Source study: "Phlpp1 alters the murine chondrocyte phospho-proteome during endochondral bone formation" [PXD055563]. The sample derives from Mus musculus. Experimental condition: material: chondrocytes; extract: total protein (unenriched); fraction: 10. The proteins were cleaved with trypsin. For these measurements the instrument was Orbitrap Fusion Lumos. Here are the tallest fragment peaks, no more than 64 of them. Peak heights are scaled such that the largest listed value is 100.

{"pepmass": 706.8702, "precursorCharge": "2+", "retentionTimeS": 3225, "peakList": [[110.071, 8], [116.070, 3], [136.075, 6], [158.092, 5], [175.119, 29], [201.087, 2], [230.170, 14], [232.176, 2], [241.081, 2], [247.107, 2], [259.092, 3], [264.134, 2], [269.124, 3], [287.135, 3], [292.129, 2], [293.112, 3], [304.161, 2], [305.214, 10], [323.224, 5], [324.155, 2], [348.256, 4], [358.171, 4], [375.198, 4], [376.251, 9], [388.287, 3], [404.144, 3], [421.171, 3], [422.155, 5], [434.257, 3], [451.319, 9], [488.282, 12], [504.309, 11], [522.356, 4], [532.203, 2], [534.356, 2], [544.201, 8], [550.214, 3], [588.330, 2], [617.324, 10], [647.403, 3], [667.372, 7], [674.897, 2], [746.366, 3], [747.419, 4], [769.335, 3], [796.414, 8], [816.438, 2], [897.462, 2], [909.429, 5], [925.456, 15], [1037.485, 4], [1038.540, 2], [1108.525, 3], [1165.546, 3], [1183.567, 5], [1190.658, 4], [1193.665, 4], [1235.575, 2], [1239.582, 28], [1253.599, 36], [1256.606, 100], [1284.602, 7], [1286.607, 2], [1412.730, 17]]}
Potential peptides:
- (+304.21)-AQYEEIAQ(+0.98)R | 0.99
Monoisotopic mass: 1411.7268 Da | Precursor error: -0.7 ppm | Intensity explained: 38% | Bond coverage: 8 of 8 | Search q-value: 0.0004 | Residues whose order the peaks leave open: none
Fragment matches: imm. Y 136.075, y1-17 158.092, y1 175.119, y2-17 287.135, y2 304.161, intact tag 305.214, a1 348.256, y3-17 358.171, y3 375.198, b1 376.251, int YEE-18 404.144, int QYE 421.171, int YEE 422.155, y4 488.282, b2 504.309, int QYEE 550.214, y5 617.324, b3 667.372, y6 746.366, b4 796.414, a5 897.462, y7 909.429, b5 925.456, y8 1037.485, b6 1038.540, precursor 1412.730